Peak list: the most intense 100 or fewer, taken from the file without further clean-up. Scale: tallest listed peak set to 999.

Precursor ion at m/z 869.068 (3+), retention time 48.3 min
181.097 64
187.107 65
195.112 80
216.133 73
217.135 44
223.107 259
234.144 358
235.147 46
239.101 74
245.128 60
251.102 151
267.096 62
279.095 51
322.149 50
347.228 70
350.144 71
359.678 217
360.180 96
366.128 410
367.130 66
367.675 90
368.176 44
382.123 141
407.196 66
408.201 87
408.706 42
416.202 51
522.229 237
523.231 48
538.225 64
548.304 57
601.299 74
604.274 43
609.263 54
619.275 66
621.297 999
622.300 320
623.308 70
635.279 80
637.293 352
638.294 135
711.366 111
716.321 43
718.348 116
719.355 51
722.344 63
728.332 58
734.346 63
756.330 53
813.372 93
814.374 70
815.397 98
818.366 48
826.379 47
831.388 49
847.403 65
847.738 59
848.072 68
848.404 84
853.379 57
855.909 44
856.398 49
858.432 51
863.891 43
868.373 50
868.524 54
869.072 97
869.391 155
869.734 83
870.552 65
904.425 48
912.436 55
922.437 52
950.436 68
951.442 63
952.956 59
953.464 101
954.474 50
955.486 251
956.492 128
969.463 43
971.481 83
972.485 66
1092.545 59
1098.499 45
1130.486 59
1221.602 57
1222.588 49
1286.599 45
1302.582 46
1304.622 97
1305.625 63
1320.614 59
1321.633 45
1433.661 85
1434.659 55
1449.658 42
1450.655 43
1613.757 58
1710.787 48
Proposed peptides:
- RSYDVP[Oxidation]PPPM[Oxidation]EPDHPFYSNISK (confidence 0.40)
- RSYDVPP[Oxidation]PPM[Oxidation]EPDHPFYSNISK (confidence 0.20)
- RSYDVPPP[Oxidation]PM[Oxidation]EPDHPFYSNISK (confidence 0.10)
Ion assignments (best match): b5 at 621.297, int SYD at 366.128, y2 at 234.144, b5 M+1 at 622.300, y8 at 955.486, b4 at 522.229, y8 M+1 at 956.492, y6 at 711.366, parent+++ at 869.072, y11 at 1304.622, b6++ at 367.675, y12 at 1433.661, parent-CH4SO+++ M+2 at 848.404, y2-H2O at 216.133, int PDH at 350.144, y3 at 347.228, b5 M+2 at 623.308, parent-CH4SO+++ M+1 at 848.072, int SYD M+1 at 367.130, int PFYSNI at 722.344, b6 at 734.346, y11 M+1 at 1305.625, parent-CH4SO+++ at 847.738, y9 at 1092.545, y14-CH4SO at 1613.757, y5 at 548.304, y12 M+1 at 1434.659, int PFYSN at 609.263, b7++ at 416.202, y7 at 858.432, b4 M+1 at 523.231, y2 M+1 at 235.147, b6++ M+1 at 368.176, b5-NH3 at 604.274, b13-CH4SO M+1 at 1450.655, b13-CH4SO at 1449.658

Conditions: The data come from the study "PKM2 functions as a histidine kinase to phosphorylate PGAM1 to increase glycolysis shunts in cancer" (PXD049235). Sample source (organism): Homo sapiens. Proteolytic enzyme: trypsin. Instrument and fragmentation method: Q Exactive HF, HCD.